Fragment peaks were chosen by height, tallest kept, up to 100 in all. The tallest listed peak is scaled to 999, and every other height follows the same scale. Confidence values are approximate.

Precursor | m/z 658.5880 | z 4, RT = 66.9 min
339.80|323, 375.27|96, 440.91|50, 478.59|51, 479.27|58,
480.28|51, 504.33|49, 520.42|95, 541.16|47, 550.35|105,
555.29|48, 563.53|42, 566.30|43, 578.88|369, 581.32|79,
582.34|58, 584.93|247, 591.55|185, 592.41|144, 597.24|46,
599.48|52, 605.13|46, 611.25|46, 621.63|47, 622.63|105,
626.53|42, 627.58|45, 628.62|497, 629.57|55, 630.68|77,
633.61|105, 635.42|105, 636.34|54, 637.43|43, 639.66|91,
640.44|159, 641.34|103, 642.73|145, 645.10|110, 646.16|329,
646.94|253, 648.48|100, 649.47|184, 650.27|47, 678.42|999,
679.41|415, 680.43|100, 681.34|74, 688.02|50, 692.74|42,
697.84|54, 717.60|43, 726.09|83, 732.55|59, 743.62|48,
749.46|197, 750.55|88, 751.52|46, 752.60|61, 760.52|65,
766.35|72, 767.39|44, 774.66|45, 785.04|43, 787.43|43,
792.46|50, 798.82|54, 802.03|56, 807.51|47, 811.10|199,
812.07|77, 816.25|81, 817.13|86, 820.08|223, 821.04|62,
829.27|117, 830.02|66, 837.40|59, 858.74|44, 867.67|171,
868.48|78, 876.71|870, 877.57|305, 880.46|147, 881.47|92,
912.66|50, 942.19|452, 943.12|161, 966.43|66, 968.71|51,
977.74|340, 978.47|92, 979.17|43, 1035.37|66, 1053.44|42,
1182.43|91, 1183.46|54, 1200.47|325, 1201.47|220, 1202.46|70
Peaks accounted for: 339.80 y5++, 375.27 y6++, 581.32 y4, 584.93 b15+++, 591.55 y10++, 628.62 b16+++, 678.42 y5, 679.41 y5 M+1, 726.09 b12++, 749.46 y6, 750.55 y6 M+1, 811.10 b14-H2O++, 820.08 b14++, 867.67 b15-H2O++, 876.71 b15++, 880.46 y7, 881.47 y7 M+1, 942.19 b16++, 977.74 b17++
Proposed peptides:
* EEEKLESHLQNLSTLMAPTYK[Acetyl]K, more likely than not
* EEEKLESHLQNLSTLMAPTYKK[Acetyl], less likely
Source protein: Methylcytosine dioxygenase TET2 (TET2, Q6N021)
Taxon: Homo sapiens

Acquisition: Digestion protease: trypsin. Instrument: LTQ Orbitrap Elite (fragmentation by CID). Low-resolution MS/MS; allow 0.5 m/z on fragment masses.